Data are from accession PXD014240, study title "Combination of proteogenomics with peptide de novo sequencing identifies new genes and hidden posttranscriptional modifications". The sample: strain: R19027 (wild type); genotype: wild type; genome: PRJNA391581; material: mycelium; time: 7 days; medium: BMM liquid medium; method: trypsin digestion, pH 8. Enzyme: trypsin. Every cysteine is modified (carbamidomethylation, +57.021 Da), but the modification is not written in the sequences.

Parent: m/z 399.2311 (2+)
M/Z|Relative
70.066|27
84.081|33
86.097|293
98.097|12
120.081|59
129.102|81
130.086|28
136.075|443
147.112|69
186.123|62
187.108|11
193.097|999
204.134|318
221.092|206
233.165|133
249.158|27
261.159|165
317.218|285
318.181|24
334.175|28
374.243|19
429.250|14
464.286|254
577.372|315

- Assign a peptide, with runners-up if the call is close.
  GYLFLGK (0.99)

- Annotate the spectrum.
  84.081	imm(K-NH3)
86.097	imm(L/I)
120.081	imm(F)
129.102	y1-H2O
130.086	y1-NH3
136.075	imm(Y)
147.112	y1
186.123	y2-H2O
187.108	y2-NH3
193.097	a2
204.134	y2
221.092	b2
233.165	int(LF-CO)
261.159	int(LF)
317.218	y3
318.181	int(FLG)
334.175	b3
374.243	int(LFL)
464.286	y4
577.372	y5

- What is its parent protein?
  DNA-directed RNA polymerase subunit beta (SMACR_08679, A0A8S8ZMF5), residues 211 to 217.

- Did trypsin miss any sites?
  Count: 0.

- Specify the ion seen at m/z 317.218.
  The m/z 317.218 peak is y3, meaning the last 3 residues (LGK), charge 1+.